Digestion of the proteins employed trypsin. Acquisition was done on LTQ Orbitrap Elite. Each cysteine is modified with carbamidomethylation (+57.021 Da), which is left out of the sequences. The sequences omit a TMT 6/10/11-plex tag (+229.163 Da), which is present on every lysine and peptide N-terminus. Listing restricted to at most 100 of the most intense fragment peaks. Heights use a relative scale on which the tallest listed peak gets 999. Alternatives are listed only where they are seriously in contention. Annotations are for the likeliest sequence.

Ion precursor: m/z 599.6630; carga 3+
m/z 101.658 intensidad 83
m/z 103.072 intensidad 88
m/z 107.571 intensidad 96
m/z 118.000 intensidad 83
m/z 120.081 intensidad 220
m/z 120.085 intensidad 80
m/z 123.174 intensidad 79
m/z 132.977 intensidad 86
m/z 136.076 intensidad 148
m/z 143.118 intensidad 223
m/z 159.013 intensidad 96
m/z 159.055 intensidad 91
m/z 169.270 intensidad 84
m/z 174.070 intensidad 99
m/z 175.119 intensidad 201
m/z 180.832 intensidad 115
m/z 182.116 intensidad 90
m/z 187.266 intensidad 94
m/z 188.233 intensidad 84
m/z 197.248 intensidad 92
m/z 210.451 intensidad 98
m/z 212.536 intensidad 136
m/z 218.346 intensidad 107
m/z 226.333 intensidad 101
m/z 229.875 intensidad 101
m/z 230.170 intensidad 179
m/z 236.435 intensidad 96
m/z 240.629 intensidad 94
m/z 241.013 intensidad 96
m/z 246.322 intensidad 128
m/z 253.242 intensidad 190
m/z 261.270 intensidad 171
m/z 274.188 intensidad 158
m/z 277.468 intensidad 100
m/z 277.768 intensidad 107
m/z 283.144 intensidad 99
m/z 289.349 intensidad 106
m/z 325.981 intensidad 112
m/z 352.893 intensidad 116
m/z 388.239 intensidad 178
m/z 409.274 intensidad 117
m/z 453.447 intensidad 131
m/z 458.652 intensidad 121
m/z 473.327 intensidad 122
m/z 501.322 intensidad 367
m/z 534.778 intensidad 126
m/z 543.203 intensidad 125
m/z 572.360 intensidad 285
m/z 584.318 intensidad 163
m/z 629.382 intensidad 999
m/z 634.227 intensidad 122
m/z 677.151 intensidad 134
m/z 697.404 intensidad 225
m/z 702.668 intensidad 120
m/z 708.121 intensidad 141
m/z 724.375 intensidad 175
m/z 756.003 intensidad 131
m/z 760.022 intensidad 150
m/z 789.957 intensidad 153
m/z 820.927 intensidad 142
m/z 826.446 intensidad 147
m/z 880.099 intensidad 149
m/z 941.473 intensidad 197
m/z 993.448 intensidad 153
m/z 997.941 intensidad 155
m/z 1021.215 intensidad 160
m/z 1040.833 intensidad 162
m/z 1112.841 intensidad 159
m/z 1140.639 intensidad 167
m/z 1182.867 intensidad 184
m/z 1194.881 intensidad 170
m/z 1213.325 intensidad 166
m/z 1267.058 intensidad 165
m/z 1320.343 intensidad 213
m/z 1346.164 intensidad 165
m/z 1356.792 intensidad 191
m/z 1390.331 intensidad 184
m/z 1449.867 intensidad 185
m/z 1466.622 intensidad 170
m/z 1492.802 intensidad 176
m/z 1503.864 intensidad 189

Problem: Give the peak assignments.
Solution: 175.119 -> y1 | 274.188 -> y2 | 584.318 -> y4 | 697.404 -> y5 | 826.446 -> y6 | 941.473 -> y7 | 388.239 -> b2 | 501.322 -> b3 | 572.360 -> b4 | 629.382 -> b5 | 473.327 -> a3 | 120.081 -> Imm-F | 136.076 -> Imm-Y | 230.170 -> tag ion

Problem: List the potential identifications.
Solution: ASLAGINDEIFYVR - very high, 99%

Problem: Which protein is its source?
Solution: Protocadherin Fat 4 (MGAL_10B068602, A0A8B6FW24), residues 208 to 221.

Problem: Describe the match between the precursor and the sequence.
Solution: Against the calculated m/z of 599.6630, the error is 0.0 ppm.